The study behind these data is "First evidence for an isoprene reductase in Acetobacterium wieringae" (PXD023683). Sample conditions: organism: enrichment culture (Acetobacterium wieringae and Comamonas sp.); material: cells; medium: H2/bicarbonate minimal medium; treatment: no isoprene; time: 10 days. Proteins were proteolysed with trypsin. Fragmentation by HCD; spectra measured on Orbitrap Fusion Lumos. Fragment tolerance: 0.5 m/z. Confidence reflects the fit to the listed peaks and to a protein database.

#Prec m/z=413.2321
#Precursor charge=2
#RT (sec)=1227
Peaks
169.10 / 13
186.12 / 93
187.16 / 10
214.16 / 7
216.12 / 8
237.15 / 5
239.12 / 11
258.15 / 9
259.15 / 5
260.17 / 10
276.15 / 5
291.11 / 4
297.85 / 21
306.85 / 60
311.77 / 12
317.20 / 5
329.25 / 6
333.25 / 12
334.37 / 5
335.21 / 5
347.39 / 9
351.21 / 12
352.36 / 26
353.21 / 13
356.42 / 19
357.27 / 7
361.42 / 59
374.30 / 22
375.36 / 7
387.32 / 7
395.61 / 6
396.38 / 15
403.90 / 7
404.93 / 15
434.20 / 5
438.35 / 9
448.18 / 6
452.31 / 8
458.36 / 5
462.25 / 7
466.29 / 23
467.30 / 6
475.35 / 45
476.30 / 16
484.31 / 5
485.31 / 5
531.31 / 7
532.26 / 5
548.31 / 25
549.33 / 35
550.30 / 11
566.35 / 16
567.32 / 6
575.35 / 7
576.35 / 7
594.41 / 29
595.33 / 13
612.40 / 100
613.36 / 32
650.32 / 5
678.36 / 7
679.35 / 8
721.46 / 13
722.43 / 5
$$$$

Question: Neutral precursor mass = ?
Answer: Using (m/z − 1.00728) × 2, the mass is 824.450 Da.

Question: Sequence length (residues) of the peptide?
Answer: It contains 7 residues.

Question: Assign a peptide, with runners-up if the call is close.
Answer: NVHTNLK, high

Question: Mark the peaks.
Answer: 260.17: y(2), 374.30: y(3), 475.35: y(4), 612.40: y(5), 306.85: y(5)(2+), 214.16: b(2), 351.21: b(3), 452.31: b(4), 566.35: b(5), 679.35: b(6), 458.36: y(4)-17, 594.41: y(5)-18, 333.25: b(3)-18, 434.20: b(4)-18, 548.31: b(5)-18, 549.33: b(5)-17, 186.12: a(2), 375.36: y(3) M+1, 476.30: y(4) M+1, 550.30: b(5)-17 M+1, 567.32: b(5) M+1, 613.36: y(5) M+1

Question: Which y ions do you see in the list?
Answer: y2, y3, y4 and y5.

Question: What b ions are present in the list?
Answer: b2, b3, b4, b5 and b6.

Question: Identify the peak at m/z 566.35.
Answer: Peak at m/z 566.35, assigned b(5): the first 5 residues (NVHTN), charge 1+.